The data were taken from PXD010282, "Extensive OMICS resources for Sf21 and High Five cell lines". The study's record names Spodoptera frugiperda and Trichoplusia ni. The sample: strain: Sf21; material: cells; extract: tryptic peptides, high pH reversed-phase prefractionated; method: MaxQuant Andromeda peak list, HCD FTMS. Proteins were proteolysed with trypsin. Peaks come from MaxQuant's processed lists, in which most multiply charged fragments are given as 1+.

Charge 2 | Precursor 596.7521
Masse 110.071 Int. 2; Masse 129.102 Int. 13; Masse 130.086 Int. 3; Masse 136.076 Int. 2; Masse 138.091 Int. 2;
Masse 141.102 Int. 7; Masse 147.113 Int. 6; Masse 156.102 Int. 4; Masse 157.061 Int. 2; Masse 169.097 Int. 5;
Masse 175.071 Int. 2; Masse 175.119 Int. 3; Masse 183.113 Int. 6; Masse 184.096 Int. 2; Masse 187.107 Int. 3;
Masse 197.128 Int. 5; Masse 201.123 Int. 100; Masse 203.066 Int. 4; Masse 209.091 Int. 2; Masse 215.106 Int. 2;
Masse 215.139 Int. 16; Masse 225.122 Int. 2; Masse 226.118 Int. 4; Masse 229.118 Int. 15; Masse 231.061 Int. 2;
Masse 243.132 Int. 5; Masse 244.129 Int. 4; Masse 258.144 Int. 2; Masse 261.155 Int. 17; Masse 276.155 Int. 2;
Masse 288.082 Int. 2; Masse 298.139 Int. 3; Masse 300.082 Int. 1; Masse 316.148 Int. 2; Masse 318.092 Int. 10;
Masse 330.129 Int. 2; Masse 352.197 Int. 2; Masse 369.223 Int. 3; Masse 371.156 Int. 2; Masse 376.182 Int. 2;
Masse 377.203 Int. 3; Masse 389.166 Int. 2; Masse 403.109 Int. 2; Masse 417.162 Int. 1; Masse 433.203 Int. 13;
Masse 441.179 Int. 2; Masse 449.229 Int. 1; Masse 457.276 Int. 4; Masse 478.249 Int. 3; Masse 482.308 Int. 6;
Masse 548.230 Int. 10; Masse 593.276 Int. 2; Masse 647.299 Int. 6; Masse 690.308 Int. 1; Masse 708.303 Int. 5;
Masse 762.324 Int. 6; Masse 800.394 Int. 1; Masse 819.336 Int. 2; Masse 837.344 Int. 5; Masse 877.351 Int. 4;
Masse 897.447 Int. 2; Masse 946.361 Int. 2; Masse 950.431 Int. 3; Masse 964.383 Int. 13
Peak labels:
  147.113 y1 +K
  261.155 y2 +N
  376.182 y3 +D
  433.203 y4 +G
  548.230 y5 +D
  647.299 y6 +V
  762.324 y7 +D
  877.351 y8 +D
  964.383 y9 +S
  229.118 b2 +DL
  316.148 b3 +S
  129.102 y1-H2O
  130.086 y1-NH3
  244.129 y2-NH3
  298.139 b3-H2O
  201.123 a2
  175.071 internal SD-CO
  203.066 internal SD
  231.061 internal DD
  288.082 internal DGD
  300.082 internal SDD-H2O
  318.092 internal SDD
  330.129 internal DDV
  417.162 internal SDDV
Candidate: DLSDDVDGDNK 99%
Modified residues: none
Precursor error: +0.4 ppm
Backbone bonds with an ion: 9 of 10
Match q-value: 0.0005
Order taken from the database: D1-L2